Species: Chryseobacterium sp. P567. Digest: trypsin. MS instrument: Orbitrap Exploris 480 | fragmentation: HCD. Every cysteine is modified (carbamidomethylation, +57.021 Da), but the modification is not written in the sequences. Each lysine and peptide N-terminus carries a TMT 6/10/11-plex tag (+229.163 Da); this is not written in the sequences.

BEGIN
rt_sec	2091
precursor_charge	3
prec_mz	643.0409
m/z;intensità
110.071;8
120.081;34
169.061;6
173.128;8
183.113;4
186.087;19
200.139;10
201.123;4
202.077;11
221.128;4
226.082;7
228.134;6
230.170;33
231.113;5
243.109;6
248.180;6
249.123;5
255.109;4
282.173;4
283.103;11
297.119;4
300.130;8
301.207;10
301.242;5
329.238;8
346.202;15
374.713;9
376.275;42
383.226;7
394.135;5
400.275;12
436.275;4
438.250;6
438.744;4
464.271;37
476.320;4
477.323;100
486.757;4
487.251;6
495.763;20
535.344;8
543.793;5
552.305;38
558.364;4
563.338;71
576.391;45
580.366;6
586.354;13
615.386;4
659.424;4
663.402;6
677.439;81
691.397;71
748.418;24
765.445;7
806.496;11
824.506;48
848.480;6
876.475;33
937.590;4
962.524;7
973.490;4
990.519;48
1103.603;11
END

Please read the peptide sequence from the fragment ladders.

In neutral form, the 3+ precursor at m/z 643.0409 has a mass of 1926.101 Da.

The y-ion series, read from the C-terminus, with a start of 19.018 (water plus a proton):
y1 376.275: +357.257 = K(+229.16)
y2 477.323: +101.048 = T
y3 576.391: +99.068 = V
y4 677.439: +101.048 = T
y5 824.506: +147.067 = F
y6 937.590: +113.084 = L/I
Spacing between the final y ion and MH+: 989.52 = an unread stretch

Series: b; read from: N-terminus; start: a proton (1.007):
b1 301.207: +300.200 = A with the terminal +229.16
b2 464.271: +163.064 = Y
b3 563.338: +99.067 = V
b4 691.397: +128.059 = Q
b5 748.418: +57.021 = G
b6 876.475: +128.057 = Q
b7 990.519: +114.044 = N
b8 1103.603: +113.084 = L/I

The spectrum matches AYVQGQNLFTVTK, whose calculated mass is 1926.098 Da. Note that the steps do not separate L from I.

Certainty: 0.99
Peak assignments:
ion	m/z
y2	477.32
y4	677.44
b4	691.40
b3	563.34
b7	990.52
y5	824.51
y3	576.39
y1	376.28
b2	464.27
imm(F)	120.08
b6	876.48
cleaved tag	230.17
b5	748.42
internal QG	186.09
y5-H2O	806.50
b8	1103.60
internal VQ-CO	200.14
b1	301.21
internal TV-CO	173.13
internal GQN	300.13
a3	535.34
a7	962.52
a6	848.48
a4	663.40
internal VQ	228.13
internal QN	243.11
internal FT	249.12
internal FT-H2O	231.11
y6	937.59
internal FT-CO	221.13
b7-NH3	973.49
internal TV-H2O	183.11
a2	436.28
y4-H2O	659.42
internal TV	201.12